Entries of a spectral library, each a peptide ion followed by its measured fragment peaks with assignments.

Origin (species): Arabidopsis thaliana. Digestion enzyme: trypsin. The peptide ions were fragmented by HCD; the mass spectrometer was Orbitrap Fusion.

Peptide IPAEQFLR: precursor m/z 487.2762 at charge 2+
    78.279: 3
    79.281: 3
    82.718: 3
    86.092: 3
    86.096: 31 "Imm-L/I"
    141.102: 15 "PA-CO internal"
    158.714: 3
    169.097: 15 "PA internal"
    175.119: 9 "y1"
    181.628: 12
    183.149: 8 "a2"
    211.143: 5 "b2"
    288.203: 5 "y2"
    298.141: 7 "PAE internal"
    355.690: 4
    370.066: 3
    430.735: 100 "y7²⁺"
    435.272: 7 "y3"
    563.330: 18 "y4"
    630.709: 4
    692.374: 29 "y5"
    710.371: 9
    763.409: 58 "y6"
    860.464: 31 "y7"
Estimated probability: 99%

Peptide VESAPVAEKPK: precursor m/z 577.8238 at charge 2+
    102.055: 2 "Imm-E"
    102.940: 2
    111.748: 2
    112.542: 2
    112.774: 2
    117.219: 2
    118.525: 2
    118.595: 2
    120.618: 2
    127.636: 2
    129.102: 8 "y1-H2O"
    131.081: 3 "SA-CO internal"
    137.732: 2
    142.629: 2
    147.113: 3 "y1"
    159.076: 5 "SA internal"
    169.133: 8 "PV-CO internal"
    175.119: 4
    177.908: 2
    181.619: 6
    181.638: 4
    183.112: 3
    197.128: 7 "PV internal"
    201.123: 46 "a2"
    229.118: 52 "b2"
    234.278: 2
    240.135: 3
    244.165: 9 "y2"
    255.134: 3
    268.166: 5 "APV internal"
    298.139: 24 "b3-H2O"
    312.175: 3
    316.150: 23 "b3"
    329.179: 4 "AEK internal"
    359.194: 6 "a4"
    369.179: 11 "b4-H2O"
    372.259: 9 "y3"
    375.731: 3 "y7-H2O²⁺"
    384.734: 40 "y7²⁺"
    387.188: 4 "b4"
    391.105: 6
    397.207: 19 "PVAE internal"
    420.252: 6 "y8²⁺"
    463.768: 7 "y9²⁺"
    501.306: 4 "y4"
    517.257: 3
    518.148: 20
    519.282: 6 "y10-H2O²⁺"
    525.302: 30 "PVAEK internal"
    528.290: 5 "y10²⁺"
    537.262: 3
    555.279: 4
    559.815: 4
    560.166: 10
    572.341: 20 "y5"
    596.330: 10
    671.411: 8 "y6"
    747.319: 7
    768.460: 100 "y7"
    839.500: 16 "y8"
    926.529: 62 "y9"
    926.722: 5
    967.579: 3
    1055.575: 10 "y10"
Estimated probability: 99%

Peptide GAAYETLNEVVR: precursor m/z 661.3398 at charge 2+
    101.071: 5 "a2"
    102.055: 6 "Imm-E"
    120.081: 54
    129.066: 13 "b2"
    136.075: 31 "Imm-Y"
    143.081: 5
    155.081: 10
    159.091: 5
    171.076: 6
    175.071: 4
    175.119: 11 "y1"
    181.624: 4
    188.103: 14
    198.087: 12
    199.071: 7
    200.103: 20 "b3"
    203.102: 7
    207.113: 15
    216.098: 37
    219.149: 13
    235.107: 7
    265.118: 7
    274.187: 5 "y2"
    293.113: 8
    304.129: 36
    318.145: 4
    322.140: 12
    324.167: 4
    327.130: 13
    328.114: 4
    335.171: 7
    341.193: 9
    345.140: 11
    360.155: 4
    373.256: 6 "y3"
    378.165: 4
    388.255: 4
    446.232: 5
    447.230: 6
    464.213: 4
    502.296: 6 "y4"
    503.280: 5
    526.262: 4
    543.288: 100
    552.786: 4 "y9-H2O²⁺"
    575.245: 6 "b6-H2O"
    616.340: 22 "y5"
    617.324: 11
    729.376: 41
    730.399: 9
    761.321: 5
    830.447: 78
    831.428: 5
    844.448: 8
    884.443: 5
    901.469: 60
    941.501: 12 "y8-H2O"
    959.508: 63 "y8"
    977.479: 48
    1000.537: 23
    1088.508: 4
    1106.519: 23
    1122.573: 20 "y9"
    1193.602: 5 "y10"
Estimated probability: 99%